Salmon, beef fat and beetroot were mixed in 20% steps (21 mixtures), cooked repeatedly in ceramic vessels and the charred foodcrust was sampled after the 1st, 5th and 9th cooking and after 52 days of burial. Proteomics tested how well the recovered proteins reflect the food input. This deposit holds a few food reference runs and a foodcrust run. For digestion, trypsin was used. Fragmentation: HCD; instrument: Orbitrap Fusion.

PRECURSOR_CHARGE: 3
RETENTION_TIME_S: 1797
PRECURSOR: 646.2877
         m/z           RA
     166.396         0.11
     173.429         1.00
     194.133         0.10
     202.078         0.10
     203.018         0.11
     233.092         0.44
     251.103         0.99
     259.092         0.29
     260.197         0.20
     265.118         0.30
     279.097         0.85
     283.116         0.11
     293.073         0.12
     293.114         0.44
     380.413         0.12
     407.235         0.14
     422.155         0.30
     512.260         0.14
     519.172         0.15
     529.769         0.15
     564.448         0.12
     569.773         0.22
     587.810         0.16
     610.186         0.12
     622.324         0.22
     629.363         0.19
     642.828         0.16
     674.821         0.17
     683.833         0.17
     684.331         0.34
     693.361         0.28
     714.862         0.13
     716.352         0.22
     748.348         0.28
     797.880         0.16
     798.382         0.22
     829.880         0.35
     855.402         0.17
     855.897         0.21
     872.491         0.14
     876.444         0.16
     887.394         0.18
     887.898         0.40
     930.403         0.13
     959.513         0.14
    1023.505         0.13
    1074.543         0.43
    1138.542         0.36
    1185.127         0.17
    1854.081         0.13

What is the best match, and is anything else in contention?
YDYEEVDSDKANTM(ox)IK
Est. probability: 99%

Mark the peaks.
[(251.103, "a2"), (260.197, "y2"), (279.097, "b2"), (407.235, "y3"), (422.155, "internal YEE"), (512.260, "y9++"), (569.773, "y10++"), (622.324, "y5"), (629.363, "y6-CH4SO"), (674.821, "y12-H2O++"), (683.833, "y12++"), (693.361, "y6"), (716.352, "y13-CH4SO++"), (748.348, "y13++"), (797.880, "y14-CH4SO++"), (798.382, "y14-CH4SO++ 13C"), (829.880, "y14++"), (855.402, "y15-CH4SO++"), (855.897, "y15-CH4SO++ 13C"), (887.394, "y15++"), (959.513, "y9-CH4SO"), (1023.505, "y9"), (1074.543, "y10-CH4SO"), (1138.542, "y10")]